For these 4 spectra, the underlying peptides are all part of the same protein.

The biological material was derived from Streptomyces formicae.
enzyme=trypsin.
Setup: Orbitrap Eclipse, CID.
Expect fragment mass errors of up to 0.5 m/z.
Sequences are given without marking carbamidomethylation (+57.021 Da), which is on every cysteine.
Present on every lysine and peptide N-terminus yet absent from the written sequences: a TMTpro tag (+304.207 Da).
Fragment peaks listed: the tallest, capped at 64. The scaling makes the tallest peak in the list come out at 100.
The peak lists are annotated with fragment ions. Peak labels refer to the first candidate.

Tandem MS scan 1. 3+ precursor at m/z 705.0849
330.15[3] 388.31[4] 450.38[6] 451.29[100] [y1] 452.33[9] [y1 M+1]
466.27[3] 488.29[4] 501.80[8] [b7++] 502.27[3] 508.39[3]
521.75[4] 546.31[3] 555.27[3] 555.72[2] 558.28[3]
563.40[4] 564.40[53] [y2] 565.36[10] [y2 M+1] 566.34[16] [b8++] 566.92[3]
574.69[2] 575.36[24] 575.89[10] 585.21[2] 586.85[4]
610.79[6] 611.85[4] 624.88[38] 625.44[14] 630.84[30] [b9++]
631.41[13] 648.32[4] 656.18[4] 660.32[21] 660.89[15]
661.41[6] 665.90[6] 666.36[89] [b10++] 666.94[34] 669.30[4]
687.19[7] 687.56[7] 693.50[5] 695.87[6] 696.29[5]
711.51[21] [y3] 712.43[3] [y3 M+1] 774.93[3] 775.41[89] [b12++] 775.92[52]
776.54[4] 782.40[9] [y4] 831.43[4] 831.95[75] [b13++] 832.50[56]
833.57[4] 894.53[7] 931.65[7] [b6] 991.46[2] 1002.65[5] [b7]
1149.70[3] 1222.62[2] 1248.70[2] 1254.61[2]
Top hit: IETVALAEEAAFLK
Confidence in the match: near certain

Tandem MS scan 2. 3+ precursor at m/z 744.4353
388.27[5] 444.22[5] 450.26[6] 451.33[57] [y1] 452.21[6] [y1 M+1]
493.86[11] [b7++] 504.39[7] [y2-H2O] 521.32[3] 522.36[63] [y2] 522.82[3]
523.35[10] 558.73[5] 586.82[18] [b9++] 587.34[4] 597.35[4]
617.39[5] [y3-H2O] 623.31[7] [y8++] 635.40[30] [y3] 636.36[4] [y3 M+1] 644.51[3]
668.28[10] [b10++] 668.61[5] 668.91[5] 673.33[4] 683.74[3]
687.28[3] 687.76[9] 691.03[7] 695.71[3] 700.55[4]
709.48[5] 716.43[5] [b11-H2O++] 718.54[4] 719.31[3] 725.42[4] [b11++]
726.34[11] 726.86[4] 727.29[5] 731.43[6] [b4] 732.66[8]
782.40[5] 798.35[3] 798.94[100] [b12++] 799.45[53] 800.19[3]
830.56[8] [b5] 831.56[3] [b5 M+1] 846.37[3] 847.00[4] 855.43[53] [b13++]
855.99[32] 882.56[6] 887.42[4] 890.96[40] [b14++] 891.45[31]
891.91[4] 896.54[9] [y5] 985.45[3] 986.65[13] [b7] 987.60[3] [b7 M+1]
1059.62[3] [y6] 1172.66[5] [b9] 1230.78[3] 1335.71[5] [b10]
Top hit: IEALVGVDAYNFLAK
Confidence in the match: near certain

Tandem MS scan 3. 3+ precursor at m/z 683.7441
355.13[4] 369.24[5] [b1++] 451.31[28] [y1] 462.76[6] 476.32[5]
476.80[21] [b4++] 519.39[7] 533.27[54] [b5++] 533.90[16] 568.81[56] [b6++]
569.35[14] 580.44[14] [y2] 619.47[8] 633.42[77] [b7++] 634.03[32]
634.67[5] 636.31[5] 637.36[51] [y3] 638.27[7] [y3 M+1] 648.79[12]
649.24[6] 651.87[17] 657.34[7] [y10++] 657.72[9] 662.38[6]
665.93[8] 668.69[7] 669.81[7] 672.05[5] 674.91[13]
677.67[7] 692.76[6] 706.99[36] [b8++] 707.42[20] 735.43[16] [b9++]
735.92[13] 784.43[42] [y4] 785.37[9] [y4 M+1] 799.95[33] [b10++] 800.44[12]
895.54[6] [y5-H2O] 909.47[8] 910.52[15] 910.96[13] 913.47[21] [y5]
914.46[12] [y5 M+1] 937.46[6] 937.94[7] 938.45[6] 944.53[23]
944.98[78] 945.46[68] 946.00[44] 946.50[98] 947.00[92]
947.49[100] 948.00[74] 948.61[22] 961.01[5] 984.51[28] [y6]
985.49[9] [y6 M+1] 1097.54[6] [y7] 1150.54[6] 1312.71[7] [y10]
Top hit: KSGAIAEFGEK
Confidence in the match: near certain

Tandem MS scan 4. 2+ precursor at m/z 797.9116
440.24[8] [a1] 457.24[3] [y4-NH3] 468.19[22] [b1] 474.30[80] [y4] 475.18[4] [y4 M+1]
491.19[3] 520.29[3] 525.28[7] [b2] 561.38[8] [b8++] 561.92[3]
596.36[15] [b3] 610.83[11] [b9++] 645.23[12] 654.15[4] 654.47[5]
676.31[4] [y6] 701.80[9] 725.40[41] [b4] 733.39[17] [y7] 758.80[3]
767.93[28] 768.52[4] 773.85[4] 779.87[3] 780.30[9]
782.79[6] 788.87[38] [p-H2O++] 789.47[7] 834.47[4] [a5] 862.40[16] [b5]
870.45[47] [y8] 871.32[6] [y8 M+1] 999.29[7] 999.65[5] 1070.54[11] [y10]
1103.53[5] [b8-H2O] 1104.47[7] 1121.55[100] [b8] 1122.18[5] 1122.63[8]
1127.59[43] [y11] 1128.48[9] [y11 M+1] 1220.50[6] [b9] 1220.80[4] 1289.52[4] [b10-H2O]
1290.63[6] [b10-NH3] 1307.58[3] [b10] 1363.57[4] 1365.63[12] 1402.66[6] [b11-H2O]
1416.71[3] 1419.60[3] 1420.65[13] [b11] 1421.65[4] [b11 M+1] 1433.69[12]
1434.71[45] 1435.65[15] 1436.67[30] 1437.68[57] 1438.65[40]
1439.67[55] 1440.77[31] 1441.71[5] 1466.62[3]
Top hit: YGAEHGSDVSLR
Confidence in the match: near certain

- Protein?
  Alanine--tRNA ligase (alaS, A0A291Q3J4).

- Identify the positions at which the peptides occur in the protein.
  YGAEHGSDVSLR (268-279), IETVALAEEAAFLK (353-366), KSGAIAEFGEK (647-657), IEALVGVDAYNFLAK (704-718).

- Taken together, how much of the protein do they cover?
  Of 889 residues, they cover 52 (6%).